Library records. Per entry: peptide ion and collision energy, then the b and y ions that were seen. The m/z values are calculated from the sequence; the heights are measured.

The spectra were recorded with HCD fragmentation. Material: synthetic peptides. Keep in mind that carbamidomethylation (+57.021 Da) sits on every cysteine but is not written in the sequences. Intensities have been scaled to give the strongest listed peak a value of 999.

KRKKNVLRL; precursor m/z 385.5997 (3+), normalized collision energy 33
285.203 262 b2
288.203 573 y2
401.287 999 y3
413.298 298 b3
500.355 871 y4
513.848 249 y8++
541.393 263 b4
614.398 629 y5

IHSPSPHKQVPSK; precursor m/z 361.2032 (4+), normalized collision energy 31
147.113 332 y1
166.102 198 y3++
234.145 631 y2
251.150 681 b2
331.198 999 y3
338.182 277 b3
368.877 37 y10+++
412.243 299 y7++
430.266 38 y4
460.769 186 y8++
504.285 34 y9++
522.267 24 b5
552.812 32 y10++
558.325 26 y5
686.420 103 y6
823.478 34 y7

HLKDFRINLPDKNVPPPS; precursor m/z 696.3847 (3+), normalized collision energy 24
106.050 15 y1
203.103 116 y2
251.150 301 b2
300.155 351 y3
379.245 17 b3
397.208 999 y4
494.272 189 b4
496.277 16 y5
569.330 50 b9++
617.856 12 b10++
675.370 70 b11++
738.414 24 y7
739.417 44 b12++
796.439 115 b13++
797.441 224 y14++
797.442 224 b6
845.973 772 b14++
854.954 52 y15++
894.499 147 b15++
919.002 279 y16++
943.026 28 b16++
950.494 22 y9
975.544 73 y17++
1137.653 20 b9

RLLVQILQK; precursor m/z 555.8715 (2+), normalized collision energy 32
147.113 461 y1
241.676 21 b4++
270.192 18 b2
275.171 343 y2
305.705 295 b5++
362.247 168 b6++
383.277 77 b3
388.255 234 y3
418.789 74 b7++
482.345 199 b4
482.819 9 b8++
501.340 63 y4
610.404 836 b5
629.398 43 y5
723.488 999 b6
728.466 25 y6
836.572 952 b7
841.551 18 y7
954.635 25 y8
964.630 431 b8

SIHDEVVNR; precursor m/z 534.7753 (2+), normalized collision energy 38
175.119 204 y1
201.123 23 b2
289.162 44 y2
338.182 105 b3
388.230 85 y3
434.717 790 y7++
453.209 54 b4
487.299 196 y4
491.259 16 y8++
582.252 40 b5
616.341 461 y5
681.320 24 b6
731.368 999 y6
868.427 349 y7

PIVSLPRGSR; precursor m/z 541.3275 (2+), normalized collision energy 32
175.119 356 y1
211.144 999 b2
262.151 24 y2
286.667 61 y5++
310.213 231 b3
319.172 127 y3
343.209 59 y6++
386.725 95 y7++
397.245 170 b4
436.259 363 y8++
475.274 24 y4
492.801 259 y9++
510.329 49 b5
572.326 340 y5
685.410 71 y6
763.482 48 b7
772.442 279 y7
820.504 20 b8
871.511 390 y8
907.536 113 b9
984.595 77 y9

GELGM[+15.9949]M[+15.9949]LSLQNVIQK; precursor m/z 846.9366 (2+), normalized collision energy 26
147.113 397 y1
187.071 77 b2
275.171 440 y2
388.255 622 y3
487.324 102 y4
601.367 312 y5
697.363 416 y12++
729.425 362 y6
753.905 666 y13++
764.332 123 b7
818.426 115 y14++
842.509 340 y7
929.541 999 y8
1042.625 350 y9
1092.506 105 b10
1189.661 309 y10
1305.618 149 b12